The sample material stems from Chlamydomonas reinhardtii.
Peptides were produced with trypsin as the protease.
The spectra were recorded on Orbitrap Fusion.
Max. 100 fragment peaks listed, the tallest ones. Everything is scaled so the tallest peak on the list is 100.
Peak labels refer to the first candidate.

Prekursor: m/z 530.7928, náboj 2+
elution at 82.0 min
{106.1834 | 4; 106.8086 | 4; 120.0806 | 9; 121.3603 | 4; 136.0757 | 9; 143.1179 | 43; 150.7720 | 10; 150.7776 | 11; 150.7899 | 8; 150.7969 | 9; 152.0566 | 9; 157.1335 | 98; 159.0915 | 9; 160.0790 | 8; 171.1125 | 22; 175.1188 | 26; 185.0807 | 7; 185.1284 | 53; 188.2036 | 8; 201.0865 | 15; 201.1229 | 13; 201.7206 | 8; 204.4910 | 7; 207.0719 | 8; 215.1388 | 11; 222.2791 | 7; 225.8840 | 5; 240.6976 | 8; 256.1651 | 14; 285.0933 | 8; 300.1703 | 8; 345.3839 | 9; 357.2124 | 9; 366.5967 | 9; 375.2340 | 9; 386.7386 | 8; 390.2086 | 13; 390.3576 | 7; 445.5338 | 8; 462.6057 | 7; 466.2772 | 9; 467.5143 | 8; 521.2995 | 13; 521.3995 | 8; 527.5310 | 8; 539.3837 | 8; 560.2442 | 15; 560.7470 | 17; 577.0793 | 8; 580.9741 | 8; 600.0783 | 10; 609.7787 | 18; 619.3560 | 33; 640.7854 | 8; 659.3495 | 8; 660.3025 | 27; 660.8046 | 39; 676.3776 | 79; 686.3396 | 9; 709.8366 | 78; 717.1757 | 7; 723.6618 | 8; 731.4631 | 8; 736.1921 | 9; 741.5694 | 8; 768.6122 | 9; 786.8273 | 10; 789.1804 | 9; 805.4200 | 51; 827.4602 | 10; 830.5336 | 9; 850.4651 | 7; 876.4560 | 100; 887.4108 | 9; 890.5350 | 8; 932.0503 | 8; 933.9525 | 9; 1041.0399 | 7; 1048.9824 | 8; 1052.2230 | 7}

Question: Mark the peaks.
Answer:
175.12,y1
375.23,y3
619.36,y5
676.38,y6
805.42,y7
876.46,y8
185.13,b2
256.17,b3
659.35,y6-NH3
157.13,a2
120.08,immonium F

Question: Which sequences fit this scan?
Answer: ALAEGPFSLR (prob. 99%)

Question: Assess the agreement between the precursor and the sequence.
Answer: With a calculated m/z of 530.7929, the error comes to -0.2 ppm.

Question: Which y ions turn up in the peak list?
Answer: y1, y3, y5, y6, y7 and y8.